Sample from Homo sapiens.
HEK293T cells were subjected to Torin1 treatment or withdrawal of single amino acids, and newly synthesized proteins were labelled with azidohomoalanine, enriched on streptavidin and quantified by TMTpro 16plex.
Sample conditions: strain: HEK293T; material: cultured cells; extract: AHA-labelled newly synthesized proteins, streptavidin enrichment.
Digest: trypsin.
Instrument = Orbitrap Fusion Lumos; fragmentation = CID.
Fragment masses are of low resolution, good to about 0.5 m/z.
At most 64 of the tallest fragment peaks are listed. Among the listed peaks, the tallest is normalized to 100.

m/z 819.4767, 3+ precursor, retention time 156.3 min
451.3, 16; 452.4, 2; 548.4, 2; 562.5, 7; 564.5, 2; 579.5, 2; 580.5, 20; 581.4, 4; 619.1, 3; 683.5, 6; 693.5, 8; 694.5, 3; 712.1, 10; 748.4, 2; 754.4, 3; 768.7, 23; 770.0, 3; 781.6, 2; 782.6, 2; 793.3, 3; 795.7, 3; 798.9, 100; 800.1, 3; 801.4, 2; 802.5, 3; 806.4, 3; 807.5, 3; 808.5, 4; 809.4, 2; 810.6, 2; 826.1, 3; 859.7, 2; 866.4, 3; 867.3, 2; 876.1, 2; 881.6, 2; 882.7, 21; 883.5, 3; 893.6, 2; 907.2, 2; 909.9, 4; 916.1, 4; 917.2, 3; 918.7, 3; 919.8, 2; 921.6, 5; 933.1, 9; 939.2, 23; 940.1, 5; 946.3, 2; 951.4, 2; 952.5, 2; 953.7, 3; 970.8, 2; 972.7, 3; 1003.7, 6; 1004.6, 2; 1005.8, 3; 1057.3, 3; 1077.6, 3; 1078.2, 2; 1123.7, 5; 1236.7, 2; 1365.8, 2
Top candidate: [+304.2071]-IYDITNVLEGIDLIEK[+304.2071], 0.90
Modified residues: a TMTpro tag on the N-terminus and a TMTpro tag on K16; Calculated monoisotopic mass: 2455.4071 Da; Mass error: +0.5 ppm; Cleavages seen: 8 of 15; Source protein: Transcription factor E2F5 (E2F5, Q15329); Protein's organism: Homo sapiens; Neutral mass: 2455.408 Da; Residues the ladder does not order: I1-V7, D12-L13
What each peak is:
451.3, 16 = y1; 452.4, 2 = y1 isotope; 548.4, 2 = none; 562.5, 7 = none; 564.5, 2 = none; 579.5, 2 = none; 580.5, 20 = y2; 581.4, 4 = none; 619.1, 3 = none; 683.5, 6 = b9^2; 693.5, 8 = y3; 694.5, 3 = y3 isotope; 712.1, 10 = b10^2; 748.4, 2 = none; 754.4, 3 = none; 768.7, 23 = b11^2; 770.0, 3 = none; 781.6, 2 = none; 782.6, 2 = none; 793.3, 3 = none; 795.7, 3 = none; 798.9, 100 = none; 800.1, 3 = none; 801.4, 2 = none; 802.5, 3 = none; 806.4, 3 = none; 807.5, 3 = none; 808.5, 4 = none; 809.4, 2 = none; 810.6, 2 = none; 826.1, 3 = none; 859.7, 2 = none; 866.4, 3 = none; 867.3, 2 = none; 876.1, 2 = none; 881.6, 2 = none; 882.7, 21 = b13^2; 883.5, 3 = none; 893.6, 2 = none; 907.2, 2 = none; 909.9, 4 = none; 916.1, 4 = none; 917.2, 3 = none; 918.7, 3 = none; 919.8, 2 = none; 921.6, 5 = y5; 933.1, 9 = none; 939.2, 23 = b14^2; 940.1, 5 = none; 946.3, 2 = none; 951.4, 2 = none; 952.5, 2 = none; 953.7, 3 = none; 970.8, 2 = none; 972.7, 3 = none; 1003.7, 6 = none; 1004.6, 2 = none; 1005.8, 3 = none; 1057.3, 3 = none; 1077.6, 3 = none; 1078.2, 2 = none; 1123.7, 5 = b7; 1236.7, 2 = b8; 1365.8, 2 = b9